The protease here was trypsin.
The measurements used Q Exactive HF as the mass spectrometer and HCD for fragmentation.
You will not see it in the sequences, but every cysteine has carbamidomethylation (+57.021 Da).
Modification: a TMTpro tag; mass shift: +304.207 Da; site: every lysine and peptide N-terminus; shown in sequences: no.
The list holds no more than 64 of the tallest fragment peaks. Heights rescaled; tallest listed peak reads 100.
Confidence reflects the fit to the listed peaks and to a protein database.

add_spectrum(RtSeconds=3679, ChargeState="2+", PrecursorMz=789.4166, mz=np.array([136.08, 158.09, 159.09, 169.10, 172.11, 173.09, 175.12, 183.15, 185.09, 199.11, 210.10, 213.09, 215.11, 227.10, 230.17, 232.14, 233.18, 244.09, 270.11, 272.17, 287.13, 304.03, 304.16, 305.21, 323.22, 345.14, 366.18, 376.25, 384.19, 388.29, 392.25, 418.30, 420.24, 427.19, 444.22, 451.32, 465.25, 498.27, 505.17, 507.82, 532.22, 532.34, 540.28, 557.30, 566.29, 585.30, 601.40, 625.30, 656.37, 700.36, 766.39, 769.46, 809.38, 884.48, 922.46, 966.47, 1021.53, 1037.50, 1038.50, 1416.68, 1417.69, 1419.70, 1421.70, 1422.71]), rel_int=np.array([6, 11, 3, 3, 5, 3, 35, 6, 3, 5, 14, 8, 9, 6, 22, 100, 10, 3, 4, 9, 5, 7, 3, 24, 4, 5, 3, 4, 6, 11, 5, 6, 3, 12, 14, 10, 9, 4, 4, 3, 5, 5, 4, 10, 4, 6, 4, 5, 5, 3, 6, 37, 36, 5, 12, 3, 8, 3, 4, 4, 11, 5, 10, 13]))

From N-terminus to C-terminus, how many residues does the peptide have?
11 residues long.

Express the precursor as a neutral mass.
In daltons, 1576.819, from (m/z − 1.00728) × 2.

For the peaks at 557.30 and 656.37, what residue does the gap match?
The step is 99.07; valine (V) has residue mass 99.07 and matches it.

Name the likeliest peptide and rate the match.
CTQDIVLPDGR
Match confidence: 0.99

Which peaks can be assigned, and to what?
158.09: y1-NH3 | 175.12: y1 | 185.09: int. PD-CO | 213.09: int. PD | 215.11: y2-NH3 | 232.14: y2 | 244.09: int. QD | 270.11: int. PDG | 305.21: intact tag | 345.14: int. TQD | 427.19: y4-NH3 | 444.22: y4 | 465.25: b1 | 540.28: y5-NH3 | 557.30: y5 | 566.29: b2 | 656.37: y6 | 769.46: y7 | 809.38: b4 | 884.48: y8 | 922.46: b5 | 1021.53: b6